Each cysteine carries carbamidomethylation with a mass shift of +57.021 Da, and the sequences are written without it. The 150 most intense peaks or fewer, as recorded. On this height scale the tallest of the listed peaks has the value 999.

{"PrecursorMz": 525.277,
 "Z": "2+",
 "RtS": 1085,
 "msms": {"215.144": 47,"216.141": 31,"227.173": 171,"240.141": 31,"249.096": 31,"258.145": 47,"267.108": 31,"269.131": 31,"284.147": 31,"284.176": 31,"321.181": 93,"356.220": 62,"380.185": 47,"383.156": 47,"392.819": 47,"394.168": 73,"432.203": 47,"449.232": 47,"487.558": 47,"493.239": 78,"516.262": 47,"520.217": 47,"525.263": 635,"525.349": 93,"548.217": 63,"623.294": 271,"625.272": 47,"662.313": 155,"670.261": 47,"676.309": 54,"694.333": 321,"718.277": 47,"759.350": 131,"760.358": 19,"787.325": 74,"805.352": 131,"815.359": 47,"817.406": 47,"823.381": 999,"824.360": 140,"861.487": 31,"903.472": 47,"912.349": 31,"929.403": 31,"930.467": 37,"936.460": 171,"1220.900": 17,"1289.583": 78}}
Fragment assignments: 321.181: y3 +SSK, 449.232: y4 +Q, 623.294: y6 +SS, 694.333: y7 +A, 823.381: y8 +E, 936.460: y9 +L, 227.173: b2 +LL, 356.220: b3 +E, 432.203: y4-NH3, 805.352: y8-H2O, 516.262: precursor-H2O++
Proposed sequence: LLEASSQSSK
Assignment confidence: secure
PTMs: none
Elemental formula: C43H76N12O18
Monoisotopic mass: 1048.5401 Da
Bond coverage: 6 of 9
Residues the ladder does not order: S8-K10

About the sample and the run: Derived from Oncorhynchus mykiss. Posterior intestinal mucosa scraped, pooled from 3 fish, lysed in urea/thiourea/CHAPS buffer, FASP digestion with trypsin/Lys-C, iRT peptides spiked; microflow C18 LC on TripleTOF 5600+, information-dependent acquisition (Top-40) for library, SWATH for quantification. Sample details: material: posterior intestinal mucosa; treatment: mock exposure (sterile tryptic soya broth); time: 3 days post exposure; extract: FASP tryptic digest. The sample was digested using trypsin. The measurements were made on TripleTOF 5600.